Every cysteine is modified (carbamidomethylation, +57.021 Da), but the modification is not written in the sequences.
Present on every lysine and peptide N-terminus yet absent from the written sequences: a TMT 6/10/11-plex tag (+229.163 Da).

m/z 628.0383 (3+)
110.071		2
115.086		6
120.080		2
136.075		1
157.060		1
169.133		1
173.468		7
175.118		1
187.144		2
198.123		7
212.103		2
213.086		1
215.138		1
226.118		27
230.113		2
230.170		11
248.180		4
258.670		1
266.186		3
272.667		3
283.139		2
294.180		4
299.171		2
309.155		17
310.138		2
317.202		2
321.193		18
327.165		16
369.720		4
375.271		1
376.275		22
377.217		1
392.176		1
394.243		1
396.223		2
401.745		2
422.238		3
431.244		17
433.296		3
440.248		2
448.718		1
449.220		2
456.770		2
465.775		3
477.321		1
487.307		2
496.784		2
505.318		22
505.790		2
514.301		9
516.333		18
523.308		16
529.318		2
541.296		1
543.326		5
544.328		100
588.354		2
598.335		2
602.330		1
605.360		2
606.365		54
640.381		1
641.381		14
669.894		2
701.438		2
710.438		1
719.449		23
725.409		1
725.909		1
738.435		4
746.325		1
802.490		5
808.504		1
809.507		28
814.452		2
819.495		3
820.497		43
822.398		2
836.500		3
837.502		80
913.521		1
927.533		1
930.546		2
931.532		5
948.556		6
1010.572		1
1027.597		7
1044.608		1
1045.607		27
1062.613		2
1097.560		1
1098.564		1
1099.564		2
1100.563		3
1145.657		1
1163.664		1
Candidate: SNLPPVPQTLTEK, firm
Precursor error: -2.5 ppm
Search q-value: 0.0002
From protein: Homoaconitase, mitochondrial (CTHT_0069590, G0SHD0)
Residues: 74-86
Organism: Chaetomium thermophilum
Measured neutral mass: 1881.093 Da
Matched peaks: {"y1": 376.28, "y2": 505.32, "y3": 606.37, "y4": 719.45, "y5": 820.50, "y6": 948.56, "y7": 1045.61, "y7 2+": 523.31, "y10 2+": 669.89, "b1": 317.20, "b2": 431.24, "b3": 544.33, "b4": 641.38, "b5": 738.44, "b6": 837.50, "b8": 1062.61, "b9": 1163.66, "y2-H2O": 487.31, "y3-H2O": 588.35, "y4-H2O": 701.44, "y5-H2O": 802.49, "y5-H2O 2+": 401.75, "y6-H2O": 930.55, "y6-NH3": 931.53, "y6-H2O 2+": 465.78, "y7-H2O": 1027.60, "y7-H2O 2+": 514.30, "b6-H2O": 819.50, "b8-H2O": 1044.61, "b9-H2O": 1145.66, "a3": 516.33, "a5": 710.44, "a6": 809.51, "TL-CO internal": 187.14, "PQ-CO internal": 198.12, "QT-H2O internal": 212.10, "TL internal": 215.14, "PQ internal": 226.12, "QT internal": 230.11, "PPV internal": 294.18, "PQT-H2O internal": 309.16, "PQT internal": 327.17, "NLPP internal": 422.24, "PQTL internal": 440.25, "PQTLT internal": 541.30, "whole tag": 230.17}

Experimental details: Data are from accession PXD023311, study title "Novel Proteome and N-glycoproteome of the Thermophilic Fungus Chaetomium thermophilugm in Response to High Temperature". Source species: Thermochaetoides thermophila. Sample details: strain: CGMCC 3.17990; material: mycelium; medium: CCM medium; time: 3 days growth; temperature: 30, 50 and 55 °C mixed in one TMT set; fraction: 10. Protein digestion was performed with trypsin. The instrument in this experiment was Q Exactive Plus; ions were fragmented by HCD.